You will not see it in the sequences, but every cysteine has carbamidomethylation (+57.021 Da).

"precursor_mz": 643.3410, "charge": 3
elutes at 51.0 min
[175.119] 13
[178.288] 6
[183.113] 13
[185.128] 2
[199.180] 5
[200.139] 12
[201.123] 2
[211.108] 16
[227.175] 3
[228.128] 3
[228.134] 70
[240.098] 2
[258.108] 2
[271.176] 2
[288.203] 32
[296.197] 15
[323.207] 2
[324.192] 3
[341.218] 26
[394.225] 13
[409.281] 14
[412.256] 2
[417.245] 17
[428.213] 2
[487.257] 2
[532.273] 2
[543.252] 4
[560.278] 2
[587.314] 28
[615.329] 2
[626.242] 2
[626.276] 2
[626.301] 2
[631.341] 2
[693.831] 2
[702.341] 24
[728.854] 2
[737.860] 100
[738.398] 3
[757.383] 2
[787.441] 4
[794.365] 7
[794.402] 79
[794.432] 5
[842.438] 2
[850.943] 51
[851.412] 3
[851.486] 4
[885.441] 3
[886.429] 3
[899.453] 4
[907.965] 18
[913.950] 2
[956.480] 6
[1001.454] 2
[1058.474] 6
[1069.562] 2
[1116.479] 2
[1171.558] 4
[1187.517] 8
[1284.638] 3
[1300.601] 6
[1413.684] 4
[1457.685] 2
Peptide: LNLLADDSLADRVDEIR
Confidence in the match: very strong
Calculated monoisotopic mass: 1927.0011 Da; Share of listed intensity explained: 82%; Protein match: Chromosome partition protein MukB (mukB, Q8XDG0); Location: 883-899; Neutral mass: 1927.001 Da
Identified fragments:
[175.119] 13 y1
[178.288] 6 ?
[183.113] 13 internal-SL-18
[185.128] 2 internal-LA
[199.180] 5 internal-LL-28
[200.139] 12 a2
[201.123] 2 internal-SL
[211.108] 16 b2-17
[227.175] 3 internal-LL
[228.128] 3 ?
[228.134] 70 b2
[240.098] 2 ?
[258.108] 2 ?
[271.176] 2 y2-17
[288.203] 32 y2
[296.197] 15 ?
[323.207] 2 b3-18
[324.192] 3 b3-17
[341.218] 26 b3
[394.225] 13 y6^2
[409.281] 14 ?
[412.256] 2 internal-NLLA
[417.245] 17 y3
[428.213] 2 ?
[487.257] 2 y8^2
[532.273] 2 y4
[543.252] 4 ?
[560.278] 2 ?
[587.314] 28 y10^2
[615.329] 2 ?
[626.242] 2 ?
[626.276] 2 ?
[626.301] 2 ?
[631.341] 2 y5
[693.831] 2 y12-17^2
[702.341] 24 y12^2
[728.854] 2 y13-18^2
[737.860] 100 y13^2
[738.398] 3 ?
[757.383] 2 ?
[787.441] 4 y6
[794.365] 7 ?
[794.402] 79 y14^2
[794.432] 5 ?
[842.438] 2 ?
[850.943] 51 y15^2
[851.412] 3 ?
[851.486] 4 ?
[885.441] 3 y7-17
[886.429] 3 ?
[899.453] 4 y16-17^2
[907.965] 18 y16^2
[913.950] 2 ?
[956.480] 6 y8-17
[1001.454] 2 ?
[1058.474] 6 ?
[1069.562] 2 y9-17
[1116.479] 2 ?
[1171.558] 4 ?
[1187.517] 8 ?
[1284.638] 3 ?
[1300.601] 6 ?
[1413.684] 4 ?
[1457.685] 2 y13-17

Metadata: Sample from Escherichia coli. The study develops and validates false-discovery-rate estimation for protein-protein interactions identified by crosslinking mass spectrometry in E. coli. In this dataset, complexes affinity-purified from E. coli K12 strains with endogenously SPA-tagged RpoB, NusG or YacL were crosslinked with the photoactivatable crosslinker sulfo-SDA. Crosslinked peptides were separated by size exclusion and acquired per fraction in duplicate injections to map the binding site of YacL on RNA polymerase. Recorded for this sample: run type: fraction series; strain: K12; material: affinity pull-down eluate from cell lysate; genotype: SPA-tagged nusG; treatment: anti-FLAG pull-down, bait NusG; extract: sulfo-SDA crosslinked tryptic peptides, peptide size exclusion fraction; fraction: SEC fraction 08. Proteolytic enzyme: trypsin. Data were collected on Orbitrap Fusion Lumos.